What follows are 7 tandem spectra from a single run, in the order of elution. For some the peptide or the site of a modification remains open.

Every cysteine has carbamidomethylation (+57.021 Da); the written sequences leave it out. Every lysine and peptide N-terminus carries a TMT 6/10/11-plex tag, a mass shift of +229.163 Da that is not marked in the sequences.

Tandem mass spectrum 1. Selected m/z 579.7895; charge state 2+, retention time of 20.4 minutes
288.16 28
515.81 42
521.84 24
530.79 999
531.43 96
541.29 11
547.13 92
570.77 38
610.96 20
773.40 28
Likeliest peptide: ATNTS[Phospho]SLR, 30% or ATNTSS[Phospho]LR, 30% or ATNT[Phospho]SSLR, 20% or AT[Phospho]NTSSLR, 10%
Same sequence; the site is what is uncertain.
Species: Mus musculus
Observed mass: 1157.564 Da
Annotated peaks, taking the likeliest candidate:
y2: 288.16
prec-H3PO4 2+: 530.79
prec-H2O 2+: 570.77
b6-H3PO4: 773.40

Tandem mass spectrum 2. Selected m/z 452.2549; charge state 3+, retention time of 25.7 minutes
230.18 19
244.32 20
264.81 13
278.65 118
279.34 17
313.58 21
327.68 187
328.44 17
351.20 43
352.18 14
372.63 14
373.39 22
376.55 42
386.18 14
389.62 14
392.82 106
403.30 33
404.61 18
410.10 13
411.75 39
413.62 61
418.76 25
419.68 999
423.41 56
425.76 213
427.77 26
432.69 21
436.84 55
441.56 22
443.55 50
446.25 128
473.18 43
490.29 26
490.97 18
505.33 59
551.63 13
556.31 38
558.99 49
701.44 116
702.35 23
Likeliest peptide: TRS[Phospho]PVEK, 75% or T[Phospho]RSPVEK, 10% or anything else, 15%
Same sequence; the site is what is uncertain.
Species: Mus musculus
Observed mass: 1353.743 Da
Annotated peaks, taking the likeliest candidate:
b3-H3PO4 2+: 278.65
b3 2+ or b4-H3PO4 2+: 327.68
y4 2+: 351.20
prec-H3PO4 3+: 419.68
b5 2+ or y5-H2O 2+: 425.76
b6-H3PO4 2+: 441.56
prec-H2O 3+: 446.25
b6 2+: 490.29
y2: 505.33
b3-H3PO4: 556.31
y4: 701.44
y4 M+1: 702.35

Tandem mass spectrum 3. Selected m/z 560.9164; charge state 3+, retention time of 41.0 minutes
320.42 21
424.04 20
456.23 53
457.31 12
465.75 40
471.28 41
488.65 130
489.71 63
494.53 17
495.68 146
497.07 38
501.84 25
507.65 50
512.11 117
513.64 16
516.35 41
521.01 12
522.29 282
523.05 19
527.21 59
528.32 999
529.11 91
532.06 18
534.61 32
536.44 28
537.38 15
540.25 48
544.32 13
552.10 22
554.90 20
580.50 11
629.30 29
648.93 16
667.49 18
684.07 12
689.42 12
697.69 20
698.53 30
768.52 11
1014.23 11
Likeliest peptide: IQPVTHS[Phospho]GQHS[Phospho]T, 70% or IQPVTHS[Phospho]GQHST[Phospho], 20%
Same sequence; the site is what is uncertain.
Species: Mus musculus
Observed mass: 1679.727 Da
Annotated peaks, taking the likeliest candidate:
y3: 424.04
b2: 471.28
b11-H3PO4 3+: 488.65
y8 2+: 507.65
b8-H3PO4 2+: 516.35
prec-H3PO4 3+: 528.32
a3: 540.25
y4: 552.10
prec-H2O 3+: 554.90
b9 2+: 629.30
y8: 1014.23

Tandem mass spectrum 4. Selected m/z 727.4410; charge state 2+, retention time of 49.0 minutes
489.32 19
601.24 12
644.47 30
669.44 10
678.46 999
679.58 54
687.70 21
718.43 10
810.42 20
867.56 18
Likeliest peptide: GKPGS[Phospho]IK, 90%
Theoretical neutral mass: 1452.8674 Da
Share of listed intensity explained: 91%
Backbone bonds with an ion: 2 of 6
Species: Mus musculus
Observed mass: 1452.867 Da
Order not shown by the fragments: G1-K2, P3-S5, I6-K7
Annotated peaks:
y2: 489.32
b2: 644.47
prec-H3PO4 2+: 678.46
y5: 810.42
b5-H3PO4: 867.56

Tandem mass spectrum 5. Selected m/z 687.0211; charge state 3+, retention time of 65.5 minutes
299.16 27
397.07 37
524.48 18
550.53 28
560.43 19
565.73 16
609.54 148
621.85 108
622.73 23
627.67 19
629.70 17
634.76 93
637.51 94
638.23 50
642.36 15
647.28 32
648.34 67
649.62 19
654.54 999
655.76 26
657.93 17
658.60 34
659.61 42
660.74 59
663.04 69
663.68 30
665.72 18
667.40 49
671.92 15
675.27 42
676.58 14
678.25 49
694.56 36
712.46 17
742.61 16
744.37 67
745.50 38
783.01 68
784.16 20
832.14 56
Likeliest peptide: S[Phospho]PAEPKS[Phospho]PAEAK, 99%
Theoretical neutral mass: 2058.0408 Da
Share of listed intensity explained: 59%
Backbone bonds with an ion: 4 of 11
Species: Mus musculus
Observed mass: 2058.041 Da
Order not shown by the fragments: P2-P5, K6-S7, A9-K12
Annotated peaks:
b1: 397.07
b7-H3PO4 2+: 609.54
y7 2+: 634.76
y4: 647.28
prec-H3PO4 3+: 654.54
y5: 744.37
y5 M+1: 745.50
y11-H3PO4 2+: 783.01
y11 2+: 832.14

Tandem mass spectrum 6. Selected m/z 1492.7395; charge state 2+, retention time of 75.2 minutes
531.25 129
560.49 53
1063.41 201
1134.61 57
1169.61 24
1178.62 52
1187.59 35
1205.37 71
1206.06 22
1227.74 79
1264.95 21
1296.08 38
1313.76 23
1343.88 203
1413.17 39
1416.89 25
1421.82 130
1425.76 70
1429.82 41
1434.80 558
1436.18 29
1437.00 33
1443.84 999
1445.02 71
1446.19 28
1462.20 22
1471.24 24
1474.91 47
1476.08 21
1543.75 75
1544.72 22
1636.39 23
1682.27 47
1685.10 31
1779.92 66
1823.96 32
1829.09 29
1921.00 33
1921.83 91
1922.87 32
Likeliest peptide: EGDGSATTDAAPATS[Phospho]PKAEEPSK, 90%
Theoretical neutral mass: 2983.4632 Da
Share of listed intensity explained: 63%
Backbone bonds with an ion: 8 of 22
Species: Mus musculus
Observed mass: 2983.464 Da
Order not shown by the fragments: G2-D3, G4-D9, P12-T14, P16-E20, P21-K23
Annotated peaks:
b3: 531.25
y3: 560.49
b9: 1063.41
b10: 1134.61
y20-H3PO4 2+: 1178.62
b11-H2O: 1187.59
b11: 1205.37
y20 2+: 1227.74
y22 2+: 1313.76
y8: 1343.88
prec-H3PO4 2+: 1443.84
b14: 1474.91
b14 M+1: 1476.08
b15-H3PO4: 1543.75
b15-H3PO4 M+1: 1544.72
y12: 1779.92
y14-H3PO4: 1823.96
y14: 1921.83
y14 M+1: 1922.87

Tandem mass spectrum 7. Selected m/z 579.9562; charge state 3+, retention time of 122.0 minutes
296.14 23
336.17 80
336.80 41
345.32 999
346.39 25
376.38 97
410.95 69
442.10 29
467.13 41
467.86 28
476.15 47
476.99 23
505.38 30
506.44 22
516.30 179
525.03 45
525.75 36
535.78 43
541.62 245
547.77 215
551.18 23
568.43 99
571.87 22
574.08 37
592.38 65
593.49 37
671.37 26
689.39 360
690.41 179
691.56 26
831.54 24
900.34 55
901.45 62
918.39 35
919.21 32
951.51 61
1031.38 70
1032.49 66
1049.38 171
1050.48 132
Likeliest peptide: TVS[Phospho]FSSMPSEK, 65% or TVSFS[Phospho]SMPSEK, 25% or T[Phospho]VSFSSMPSEK, 5%
Same sequence; the site is what is uncertain.
Species: Mus musculus
Observed mass: 1736.847 Da
Annotated peaks, taking the likeliest candidate:
y4 2+: 345.32
y1: 376.38
y2: 505.38
b7-H2O 2+: 516.30
prec-H3PO4 3+: 547.77
b9-H3PO4 2+: 568.43
y3: 592.38
y4-H2O: 671.37
y4: 689.39
y4 M+1: 690.41
b5: 831.54
b6: 918.39
b7-H3PO4: 951.51
b7: 1049.38
b7 M+1: 1050.48

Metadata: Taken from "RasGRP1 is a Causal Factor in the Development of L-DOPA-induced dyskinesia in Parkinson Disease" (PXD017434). The sample was obtained from Mus musculus. Sample details: material: striatum; treatment: L-DOPA; extract: phosphopeptide enrichment (Fe-NTA). Proteolysis was carried out with trypsin. Fragmentation: CID; instrument: Orbitrap Fusion. Expect fragment mass errors of up to 0.5 m/z.